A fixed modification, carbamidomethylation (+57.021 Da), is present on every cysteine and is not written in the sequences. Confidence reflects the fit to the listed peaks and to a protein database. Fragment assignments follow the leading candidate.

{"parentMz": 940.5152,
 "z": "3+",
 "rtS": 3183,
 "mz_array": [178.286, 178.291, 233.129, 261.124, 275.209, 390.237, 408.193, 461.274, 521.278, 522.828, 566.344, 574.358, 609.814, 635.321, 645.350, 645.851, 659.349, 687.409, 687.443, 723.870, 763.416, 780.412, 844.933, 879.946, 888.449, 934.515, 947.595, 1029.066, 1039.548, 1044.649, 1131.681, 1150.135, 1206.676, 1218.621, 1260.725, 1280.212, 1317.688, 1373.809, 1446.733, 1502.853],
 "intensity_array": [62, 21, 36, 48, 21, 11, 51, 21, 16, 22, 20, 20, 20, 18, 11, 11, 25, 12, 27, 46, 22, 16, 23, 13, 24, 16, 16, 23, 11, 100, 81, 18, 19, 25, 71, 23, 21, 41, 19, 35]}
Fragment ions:
y2+	275.21
y3+	390.24
y4+	461.27
y5+	574.36
y6+	687.44
y8+	947.60
y9+	1044.65
y9++	522.83
y10+	1131.68
y10++	566.34
y11+	1260.73
y12+	1373.81
y12++	687.41
y13+	1502.85
y19++	1029.07
y21++	1150.14
y22++	1206.68
y23++	1280.21
b2+	261.12
b3+	408.19
b4+	521.28
b5+	635.32
b6+	763.42
b11+	1218.62
b11++	609.81
b12+	1317.69
b12++	659.35
b13+	1446.73
b13++	723.87
b14++	780.41
b15++	844.93
b16++	888.45
a2+	233.13
precursor-H2O+++	934.52
Proposed peptide: PYFINKPETGAVELESPFILLADKK
ID confidence: 99%
Modified residues: none | Molecular formula: C133H207N29O38 | Matched intensity: 89% | Measured neutral mass: 2818.524 Da

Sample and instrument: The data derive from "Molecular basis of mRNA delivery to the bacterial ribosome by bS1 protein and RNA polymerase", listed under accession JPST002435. Species of origin: Escherichia coli. Whole-cell cross-linking of E. coli, RpoB pull-down, digestion, peptide size-exclusion chromatography fractionation; LC-MS/MS on Orbitrap Fusion Lumos. The sample: fraction: peptide SEC fraction 6. Proteins were proteolysed with trypsin. The peptide ions were fragmented by HCD; the mass spectrometer was Orbitrap Fusion Lumos.